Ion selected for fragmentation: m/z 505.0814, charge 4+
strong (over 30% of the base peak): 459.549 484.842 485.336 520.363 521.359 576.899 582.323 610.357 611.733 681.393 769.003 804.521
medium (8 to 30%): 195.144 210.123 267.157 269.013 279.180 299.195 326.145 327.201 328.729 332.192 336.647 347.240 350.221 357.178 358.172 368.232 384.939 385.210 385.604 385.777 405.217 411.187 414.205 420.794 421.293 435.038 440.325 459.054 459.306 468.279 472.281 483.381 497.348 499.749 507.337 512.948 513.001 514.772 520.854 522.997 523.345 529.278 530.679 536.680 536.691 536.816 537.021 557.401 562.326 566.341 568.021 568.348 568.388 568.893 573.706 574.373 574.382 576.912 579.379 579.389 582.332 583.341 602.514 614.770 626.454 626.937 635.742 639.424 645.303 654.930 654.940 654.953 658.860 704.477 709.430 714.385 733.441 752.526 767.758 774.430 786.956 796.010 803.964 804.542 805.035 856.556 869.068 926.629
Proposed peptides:
- LAPKAEVGVIAKALVRLLR: 0.99
Elemental formula: C93H169N27O22
Calculated monoisotopic mass: 2016.2936 Da
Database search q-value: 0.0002
Taxon: Mus musculus
Order taken from the database: L1-A2, G8-V9, A13-L14, V15-R19
Marked peaks:
y5++	328.729
y9+++	347.240
internal AEVG	357.178
internal APKA	368.232
y10+++	384.939
internal EVGV	385.210
y7++	420.794
y17++++	459.054
y17++++ isotope	459.306
y8++	484.842
y14+++	513.001
y9++	520.363
y15+++	536.680
y10-NH3++	568.388
y10-NH3++ isotope	568.893
y10++	576.899
y16+++	579.379
internal PKAEVG	582.323
b6+	610.357
y17+++	611.733
y5-NH3+	639.424
y12++	654.940
y13++	704.477
b7+	709.430
y6-NH3+	752.526
y14++	769.003
y15-NH3++	796.010
y15++	804.521
b17-H2O++	856.556

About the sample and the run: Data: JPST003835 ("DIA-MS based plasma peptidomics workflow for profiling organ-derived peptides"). Species: Mus musculus. Sample conditions: material: cerebellum; extract: endogenous peptide extract. Measurement was carried out with no protease digestion. The instrument used was timsTOF HT.